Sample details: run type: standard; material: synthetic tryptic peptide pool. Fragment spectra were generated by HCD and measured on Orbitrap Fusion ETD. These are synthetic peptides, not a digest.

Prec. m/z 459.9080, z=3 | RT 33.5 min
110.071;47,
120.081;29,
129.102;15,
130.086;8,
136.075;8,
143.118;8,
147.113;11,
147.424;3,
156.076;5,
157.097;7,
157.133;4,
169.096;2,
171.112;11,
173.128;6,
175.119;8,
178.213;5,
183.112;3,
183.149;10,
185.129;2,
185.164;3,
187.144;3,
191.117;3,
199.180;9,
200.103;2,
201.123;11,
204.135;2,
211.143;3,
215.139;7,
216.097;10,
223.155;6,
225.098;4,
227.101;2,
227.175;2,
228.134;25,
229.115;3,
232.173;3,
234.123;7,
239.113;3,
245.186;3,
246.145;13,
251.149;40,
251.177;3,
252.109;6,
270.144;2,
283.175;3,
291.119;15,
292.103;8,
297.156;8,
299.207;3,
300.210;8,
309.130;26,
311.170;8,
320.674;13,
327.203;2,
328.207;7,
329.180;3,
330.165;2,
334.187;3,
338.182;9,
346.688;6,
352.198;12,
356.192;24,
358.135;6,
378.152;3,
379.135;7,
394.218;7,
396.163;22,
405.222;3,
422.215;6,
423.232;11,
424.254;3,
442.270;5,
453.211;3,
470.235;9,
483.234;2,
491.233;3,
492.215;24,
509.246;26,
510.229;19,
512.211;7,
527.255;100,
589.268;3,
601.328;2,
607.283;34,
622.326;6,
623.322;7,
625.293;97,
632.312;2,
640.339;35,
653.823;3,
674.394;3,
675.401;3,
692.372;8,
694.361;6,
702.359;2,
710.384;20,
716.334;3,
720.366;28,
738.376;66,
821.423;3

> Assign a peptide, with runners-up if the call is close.
LHTASDLLGNHSL, probability 99%

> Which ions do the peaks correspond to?
Imm-H 110.071; internal-LG-CO 143.118; internal-LG 171.112; internal-LL-CO 199.180; y(2)-H2O 201.123; a(2) 223.155; internal-HS 225.098; internal-LL 227.175; internal-DL 229.115; internal-HT 239.113; b(2) 251.149; internal-NH 252.109; internal-GNH 309.130; y(6)++ 320.674; b(3)-H2O 334.187; y(3)-H2O 338.182; b(3) 352.198; y(3) 356.192; internal-GNHS 396.163; b(4)-H2O 405.222; y(12)+++ 422.215; b(4) 423.232; y(4)-NH3 453.211; y(4) 470.235; y(5)-H2O 509.246; y(5)-NH3 510.229; y(5) 527.255; b(6)-H2O 607.283; y(6)-H2O 622.326; b(6) 625.293; y(6) 640.339; a(7) 710.384; b(7)-H2O 720.366; b(7) 738.376